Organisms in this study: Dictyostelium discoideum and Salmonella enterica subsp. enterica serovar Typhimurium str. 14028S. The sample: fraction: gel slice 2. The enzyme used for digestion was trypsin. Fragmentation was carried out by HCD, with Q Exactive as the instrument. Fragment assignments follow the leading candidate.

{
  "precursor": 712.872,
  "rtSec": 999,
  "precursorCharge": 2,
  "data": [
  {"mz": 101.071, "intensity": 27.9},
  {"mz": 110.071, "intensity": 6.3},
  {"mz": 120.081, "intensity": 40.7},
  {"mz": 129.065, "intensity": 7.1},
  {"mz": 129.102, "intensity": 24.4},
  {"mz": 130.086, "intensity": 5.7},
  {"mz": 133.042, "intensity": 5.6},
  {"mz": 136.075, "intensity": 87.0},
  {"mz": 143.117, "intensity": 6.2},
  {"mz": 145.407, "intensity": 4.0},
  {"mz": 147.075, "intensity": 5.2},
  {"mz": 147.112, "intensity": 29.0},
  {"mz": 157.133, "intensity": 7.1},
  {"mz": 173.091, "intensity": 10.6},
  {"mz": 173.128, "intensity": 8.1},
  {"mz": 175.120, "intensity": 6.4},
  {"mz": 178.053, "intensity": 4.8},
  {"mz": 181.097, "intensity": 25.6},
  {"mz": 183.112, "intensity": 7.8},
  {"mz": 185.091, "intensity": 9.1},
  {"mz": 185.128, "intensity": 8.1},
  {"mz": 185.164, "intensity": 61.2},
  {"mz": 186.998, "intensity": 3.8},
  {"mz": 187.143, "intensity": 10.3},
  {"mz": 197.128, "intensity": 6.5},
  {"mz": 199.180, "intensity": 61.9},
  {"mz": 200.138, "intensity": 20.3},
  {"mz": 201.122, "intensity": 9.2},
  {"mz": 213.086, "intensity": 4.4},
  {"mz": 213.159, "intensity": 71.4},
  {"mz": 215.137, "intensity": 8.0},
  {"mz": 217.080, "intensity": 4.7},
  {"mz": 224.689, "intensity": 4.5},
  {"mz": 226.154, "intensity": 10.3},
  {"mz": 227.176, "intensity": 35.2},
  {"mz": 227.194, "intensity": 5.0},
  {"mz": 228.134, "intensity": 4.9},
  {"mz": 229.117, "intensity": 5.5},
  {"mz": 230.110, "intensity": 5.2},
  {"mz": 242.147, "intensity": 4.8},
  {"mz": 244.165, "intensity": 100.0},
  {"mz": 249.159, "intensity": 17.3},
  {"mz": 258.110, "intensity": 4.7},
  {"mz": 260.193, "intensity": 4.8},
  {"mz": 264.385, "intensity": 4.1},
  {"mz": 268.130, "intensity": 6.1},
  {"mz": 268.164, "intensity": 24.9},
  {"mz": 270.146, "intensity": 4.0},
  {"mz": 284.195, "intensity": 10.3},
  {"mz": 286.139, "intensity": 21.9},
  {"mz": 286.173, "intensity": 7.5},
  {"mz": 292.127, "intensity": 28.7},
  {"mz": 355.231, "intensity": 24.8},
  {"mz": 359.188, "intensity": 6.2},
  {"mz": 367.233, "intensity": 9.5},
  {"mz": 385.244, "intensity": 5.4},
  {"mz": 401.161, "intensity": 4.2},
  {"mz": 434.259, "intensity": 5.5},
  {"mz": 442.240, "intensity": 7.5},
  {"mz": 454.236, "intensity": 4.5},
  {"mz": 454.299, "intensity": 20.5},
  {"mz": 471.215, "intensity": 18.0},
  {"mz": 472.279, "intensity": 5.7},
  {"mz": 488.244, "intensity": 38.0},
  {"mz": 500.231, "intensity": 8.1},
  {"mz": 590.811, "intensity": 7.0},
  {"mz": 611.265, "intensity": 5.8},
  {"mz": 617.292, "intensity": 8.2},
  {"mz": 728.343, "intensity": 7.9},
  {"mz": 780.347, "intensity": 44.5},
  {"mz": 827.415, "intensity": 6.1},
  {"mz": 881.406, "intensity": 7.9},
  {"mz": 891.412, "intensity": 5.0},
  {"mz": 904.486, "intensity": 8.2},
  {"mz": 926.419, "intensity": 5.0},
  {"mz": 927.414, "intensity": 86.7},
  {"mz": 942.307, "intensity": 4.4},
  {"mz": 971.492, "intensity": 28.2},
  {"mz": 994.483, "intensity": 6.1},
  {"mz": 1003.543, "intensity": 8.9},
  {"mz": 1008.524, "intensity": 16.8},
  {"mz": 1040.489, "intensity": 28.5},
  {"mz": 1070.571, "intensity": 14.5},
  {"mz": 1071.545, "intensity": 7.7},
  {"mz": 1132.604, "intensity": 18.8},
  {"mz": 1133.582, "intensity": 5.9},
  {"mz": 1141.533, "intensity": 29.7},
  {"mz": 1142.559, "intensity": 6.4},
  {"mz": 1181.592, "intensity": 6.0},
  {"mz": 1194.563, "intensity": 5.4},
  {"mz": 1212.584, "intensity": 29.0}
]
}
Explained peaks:
136.08 → imm. Y
927.41 → y7
213.16 → b2
185.16 → a2
780.35 → y6
120.08 → imm. F
488.24 → y4
1141.53 → y9
1212.58 → y10
1040.49 → y8
268.16 → int(LAT-H2O)
471.22 → y4-NH3
284.20 → b3
367.23 → b4-H2O
617.29 → y5
286.17 → int(LAT)
175.12 → y1
385.24 → b4
1194.56 → y10-H2O
Candidate: VLATLFYEPS[Formyl]TR
Estimated confidence: 60%
Lower-ranked matches: VLATLFYEPST[Formyl]R 25%
Same sequence; the site is what is uncertain.
Protein: Multifunctional protein pyr1-3 (pyr1-3, P20054)
Protein's organism: Dictyostelium discoideum
Neutral mass: 1423.729 Da